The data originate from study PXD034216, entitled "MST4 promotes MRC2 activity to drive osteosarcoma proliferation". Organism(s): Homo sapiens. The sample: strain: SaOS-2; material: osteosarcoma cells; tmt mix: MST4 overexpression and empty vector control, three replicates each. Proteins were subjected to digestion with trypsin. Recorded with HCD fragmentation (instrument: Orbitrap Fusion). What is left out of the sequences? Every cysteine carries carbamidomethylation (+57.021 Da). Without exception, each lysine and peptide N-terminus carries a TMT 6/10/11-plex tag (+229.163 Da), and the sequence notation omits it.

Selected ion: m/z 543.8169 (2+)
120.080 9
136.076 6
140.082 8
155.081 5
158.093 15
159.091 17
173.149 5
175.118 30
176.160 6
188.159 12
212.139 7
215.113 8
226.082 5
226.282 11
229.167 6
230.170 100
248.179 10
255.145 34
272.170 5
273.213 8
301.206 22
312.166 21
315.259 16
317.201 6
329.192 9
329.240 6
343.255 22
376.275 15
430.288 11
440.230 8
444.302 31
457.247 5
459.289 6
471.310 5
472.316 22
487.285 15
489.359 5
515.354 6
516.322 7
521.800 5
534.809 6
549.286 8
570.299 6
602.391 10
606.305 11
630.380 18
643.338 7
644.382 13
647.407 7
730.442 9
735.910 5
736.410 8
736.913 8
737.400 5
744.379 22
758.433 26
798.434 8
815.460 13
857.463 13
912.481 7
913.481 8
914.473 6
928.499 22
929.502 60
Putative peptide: LTWQGPR
Posterior probability: 99%
Could also be: nothing close
Formula: C47[13C]4H80N13[15N]O12
Calculated monoisotopic mass: 1085.6185 Da
Explained intensity: 51%
Bonds covered: 6 of 6
Protein's organism: Homo sapiens
Stretches of unproven order: none
Fragment annotation: 158.093 is y1-NH3 | 159.091 is W immonium | 175.118 is y1 | 230.170 is intact tag | 255.145 is y2-NH3 | 272.170 is y2 | 312.166 is y3-NH3 | 315.259 is a1 | 329.192 is y3 | 343.255 is b1 | 440.230 is y4-NH3 | 444.302 is b2 | 457.247 is y4 | 534.809 is prec-H2O++ | 602.391 is a3 | 630.380 is b3 | 643.338 is y5 | 730.442 is a4 | 744.379 is y6 | 758.433 is b4 | 798.434 is b5-NH3 | 815.460 is b5